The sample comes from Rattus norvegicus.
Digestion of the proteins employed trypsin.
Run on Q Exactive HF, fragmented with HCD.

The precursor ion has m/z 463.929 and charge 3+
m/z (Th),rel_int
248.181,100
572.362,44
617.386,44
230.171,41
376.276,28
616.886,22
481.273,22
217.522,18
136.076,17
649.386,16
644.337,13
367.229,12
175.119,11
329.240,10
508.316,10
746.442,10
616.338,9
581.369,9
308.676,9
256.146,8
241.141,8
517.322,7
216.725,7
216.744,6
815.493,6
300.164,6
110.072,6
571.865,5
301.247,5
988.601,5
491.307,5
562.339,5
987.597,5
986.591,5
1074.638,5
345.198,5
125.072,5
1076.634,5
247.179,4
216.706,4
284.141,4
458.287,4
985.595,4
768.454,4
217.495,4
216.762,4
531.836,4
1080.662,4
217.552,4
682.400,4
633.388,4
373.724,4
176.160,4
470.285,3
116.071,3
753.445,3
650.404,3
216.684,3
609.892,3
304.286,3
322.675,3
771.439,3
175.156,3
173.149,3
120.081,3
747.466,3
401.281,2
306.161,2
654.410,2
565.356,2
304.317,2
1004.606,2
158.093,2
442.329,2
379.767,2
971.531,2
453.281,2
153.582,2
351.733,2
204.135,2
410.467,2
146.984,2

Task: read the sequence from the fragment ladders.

The precursor's neutral mass is 1388.765 Da, given m/z 463.929 and charge 3+.

y series, read from the C-terminus, beginning at water plus a proton (19.018):
y1 376.276: +357.258 = K(+229.16)
y3 649.386: +273.110 = a gap consistent with C(+57.02) + L/I, or S + W
y4 746.442: +97.056 = P
The whole peptide (MH+) lies 643.33 above the last y ion, matching a gap of unknown composition

b-ion ladder, read starting at the N-terminus, from a single proton (1.007):
b1 367.229: +366.222 = H with the terminal +229.16
b2 481.273: +114.044 = N
b3 644.337: +163.064 = Y

The steps fix (tmt)-HNYP[273.110]K(tmt), where a mass stands for residues that they leave open.

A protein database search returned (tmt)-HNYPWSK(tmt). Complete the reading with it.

The gap of 273.110 is WS, calculated 273.111.
Whole peptide: calculated 1388.761 Da, measured 1388.765.

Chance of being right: 95%
Peaks accounted for: 376.28 = y1, 649.39 = y3, 746.44 = y4, 373.72 = y4++, 367.23 = b1, 481.27 = b2, 241.14 = b2++, 644.34 = b3, 322.68 = b3++, 453.28 = a2, 616.34 = a3, 110.07 = imm. H, 136.08 = imm. Y, 230.17 = intact tag